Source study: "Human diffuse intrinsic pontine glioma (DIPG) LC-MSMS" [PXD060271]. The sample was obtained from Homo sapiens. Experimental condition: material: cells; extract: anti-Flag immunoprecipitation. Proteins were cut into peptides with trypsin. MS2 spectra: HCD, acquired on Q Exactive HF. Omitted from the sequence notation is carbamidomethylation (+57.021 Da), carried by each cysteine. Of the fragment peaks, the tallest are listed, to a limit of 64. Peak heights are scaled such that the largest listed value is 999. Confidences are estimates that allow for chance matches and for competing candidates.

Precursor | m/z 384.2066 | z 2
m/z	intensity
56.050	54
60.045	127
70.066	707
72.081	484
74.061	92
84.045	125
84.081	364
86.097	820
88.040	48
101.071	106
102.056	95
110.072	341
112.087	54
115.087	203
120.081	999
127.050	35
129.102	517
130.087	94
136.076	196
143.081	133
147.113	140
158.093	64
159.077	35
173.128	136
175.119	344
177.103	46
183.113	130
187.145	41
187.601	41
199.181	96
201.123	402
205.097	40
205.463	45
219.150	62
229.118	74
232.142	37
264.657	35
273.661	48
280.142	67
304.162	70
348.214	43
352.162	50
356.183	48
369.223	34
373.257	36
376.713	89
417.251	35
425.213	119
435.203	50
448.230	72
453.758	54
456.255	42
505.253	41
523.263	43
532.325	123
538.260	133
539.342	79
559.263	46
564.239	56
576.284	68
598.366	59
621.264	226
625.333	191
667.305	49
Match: AASLSYR (tentative)
Fragment ions: y1 (175.119); y3 (425.213); y5 (625.333); b2 (143.081); y1-NH3 (158.093); y5-H2O 2+ (304.162); a2 (115.087); S immonium (60.045); L/I immonium (86.097); R-NH3 immonium (112.087); Y immonium (136.076)